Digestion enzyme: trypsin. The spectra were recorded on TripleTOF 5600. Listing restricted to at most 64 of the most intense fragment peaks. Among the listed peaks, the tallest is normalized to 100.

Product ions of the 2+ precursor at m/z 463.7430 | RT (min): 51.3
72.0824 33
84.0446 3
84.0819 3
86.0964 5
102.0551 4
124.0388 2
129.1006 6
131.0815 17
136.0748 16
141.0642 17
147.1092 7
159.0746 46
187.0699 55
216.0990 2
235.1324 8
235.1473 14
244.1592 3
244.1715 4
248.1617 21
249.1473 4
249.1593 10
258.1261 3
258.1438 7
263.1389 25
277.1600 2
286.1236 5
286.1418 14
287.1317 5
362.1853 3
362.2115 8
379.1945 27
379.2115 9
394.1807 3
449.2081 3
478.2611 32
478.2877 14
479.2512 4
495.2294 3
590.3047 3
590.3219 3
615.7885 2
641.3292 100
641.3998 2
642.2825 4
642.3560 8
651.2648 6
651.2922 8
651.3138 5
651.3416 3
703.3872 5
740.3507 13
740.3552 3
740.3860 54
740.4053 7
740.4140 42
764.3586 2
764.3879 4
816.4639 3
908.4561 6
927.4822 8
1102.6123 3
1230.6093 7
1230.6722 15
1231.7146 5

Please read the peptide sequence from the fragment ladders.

With a charge of 2+, the precursor at m/z 463.7430 amounts to 925.471 Da as a neutral molecule.

y series from the C-terminal end, starting value H2O + H+ (19.018):
y1 147.1092: +128.0914 = K
y2 248.1617: +101.0525 = T
y3 379.1945: +131.0328 = M
y4 478.2611: +99.0666 = V
y5 641.3292: +163.0681 = Y
y6 740.4053: +99.0761 = V
Whole peptide (MH+) minus the last y ion: 186.07 = a gap that fits W, or A + D, or E + G (order open)

For the b series, read from the N-terminus and start from a proton (1.007):
b ion 187.0699: +186.0626 = a gap that fits W, or A + D, or E + G (order open)
b ion 286.1418: +99.0719 = V
b ion 449.2081: +163.0663 = Y

That gives [gap 186.0626]VYVMTK; these steps do not settle the rest.

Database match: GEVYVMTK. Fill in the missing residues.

Gap 186.0626 -> GE (186.064)
Whole peptide: calculated 925.458 Da, measured 925.471.

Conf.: 99%
Fragment annotation: y1 = 147.11, y2 = 248.16, y3 = 379.19, y4 = 478.26, y5 = 641.33, y6 = 740.41, b2 = 187.07, b3 = 286.14, b4 = 449.21, y1-H2O = 129.10, y3-NH3 = 362.19, a2 = 159.07, a3 = 258.14, int(VY-CO) = 235.15, int(VY) = 263.14, int(VYV) = 362.21, int(YVM) = 394.18, int(YVMT) = 495.23, immonium V = 72.08, immonium E-H2O = 84.04, immonium K-NH3 = 84.08, immonium E = 102.06, immonium Y = 136.07